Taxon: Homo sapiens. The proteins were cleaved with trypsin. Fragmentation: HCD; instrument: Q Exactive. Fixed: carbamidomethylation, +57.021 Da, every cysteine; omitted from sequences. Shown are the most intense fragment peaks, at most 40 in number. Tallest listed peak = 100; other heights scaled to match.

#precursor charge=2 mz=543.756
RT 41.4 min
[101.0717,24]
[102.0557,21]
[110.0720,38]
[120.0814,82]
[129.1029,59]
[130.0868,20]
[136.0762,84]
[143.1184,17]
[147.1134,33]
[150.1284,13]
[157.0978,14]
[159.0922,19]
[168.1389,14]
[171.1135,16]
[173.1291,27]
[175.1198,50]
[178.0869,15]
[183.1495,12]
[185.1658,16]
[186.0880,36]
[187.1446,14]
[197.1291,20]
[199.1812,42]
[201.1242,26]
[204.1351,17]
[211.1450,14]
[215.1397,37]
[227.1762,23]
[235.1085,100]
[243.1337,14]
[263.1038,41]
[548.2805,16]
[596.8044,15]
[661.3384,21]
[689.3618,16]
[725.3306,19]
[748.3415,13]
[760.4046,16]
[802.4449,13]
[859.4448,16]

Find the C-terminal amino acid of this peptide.
K, lysine.

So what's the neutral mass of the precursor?
1085.497 Da, from (m/z − 1.00728) × 2.

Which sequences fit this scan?
DFVNM(ox)M(ox)LGK
Conf.: near certain

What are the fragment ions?
* 147.1134 = y1
* 204.1351 = y2
* 725.3306 = y6
* 263.1038 = b2
* 129.1029 = y1-H2O
* 130.0868 = y1-NH3
* 661.3384 = y6-CH4SO
* 760.4046 = y7-CH4SO
* 235.1085 = a2
* 120.0814 = F immonium

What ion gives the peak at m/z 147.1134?
m/z 147.1134 is identified as y1, representing the last residue (K), charge 1+.

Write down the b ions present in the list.
b2.

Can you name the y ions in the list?
y1, y2 and y6.

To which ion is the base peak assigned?
You are looking at a2 at m/z 235.1085, which corresponds to the first 2 residues (DF), charge 1+, minus CO.